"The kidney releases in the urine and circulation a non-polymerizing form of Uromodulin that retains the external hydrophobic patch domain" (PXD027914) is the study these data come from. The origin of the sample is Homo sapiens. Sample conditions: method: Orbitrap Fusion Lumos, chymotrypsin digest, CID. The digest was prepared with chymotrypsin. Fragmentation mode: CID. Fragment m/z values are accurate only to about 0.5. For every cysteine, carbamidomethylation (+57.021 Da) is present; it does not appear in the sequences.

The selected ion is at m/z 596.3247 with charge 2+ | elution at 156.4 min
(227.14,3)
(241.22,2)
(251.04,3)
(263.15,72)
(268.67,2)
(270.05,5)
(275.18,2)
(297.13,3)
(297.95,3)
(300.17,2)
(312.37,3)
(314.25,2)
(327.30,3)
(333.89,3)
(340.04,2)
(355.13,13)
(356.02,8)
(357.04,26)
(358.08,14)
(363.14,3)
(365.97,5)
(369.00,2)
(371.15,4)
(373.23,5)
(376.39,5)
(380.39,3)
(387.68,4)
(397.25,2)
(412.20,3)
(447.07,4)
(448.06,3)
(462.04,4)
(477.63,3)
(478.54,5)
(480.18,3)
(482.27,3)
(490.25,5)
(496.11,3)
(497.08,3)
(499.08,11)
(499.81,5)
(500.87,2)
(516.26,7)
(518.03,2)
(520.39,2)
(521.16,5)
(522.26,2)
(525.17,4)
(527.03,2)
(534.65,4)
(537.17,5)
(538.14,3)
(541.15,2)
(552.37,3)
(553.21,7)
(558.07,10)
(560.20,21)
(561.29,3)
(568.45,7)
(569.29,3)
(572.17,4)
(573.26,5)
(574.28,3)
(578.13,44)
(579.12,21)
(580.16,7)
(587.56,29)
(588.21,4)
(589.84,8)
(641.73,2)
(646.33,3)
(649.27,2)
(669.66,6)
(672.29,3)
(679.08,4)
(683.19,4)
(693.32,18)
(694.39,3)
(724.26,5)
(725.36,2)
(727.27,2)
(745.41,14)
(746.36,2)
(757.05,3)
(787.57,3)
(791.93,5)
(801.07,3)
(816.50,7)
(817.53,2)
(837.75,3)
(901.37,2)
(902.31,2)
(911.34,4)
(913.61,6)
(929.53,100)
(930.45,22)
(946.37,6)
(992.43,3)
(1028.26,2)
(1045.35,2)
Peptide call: QVDGVFVALPF - high, 95%
Explained intensity: 38% | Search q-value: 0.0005 | Organism: Homo sapiens
Peak annotations:
263.15 y2
693.32 y6
646.33 b6
745.41 b7
816.50 b8
929.53 b9
482.27 b5-NH3
587.56 prec-H2O++
694.39 y6 isotope
746.36 b7 isotope
817.53 b8 isotope
930.45 b9 isotope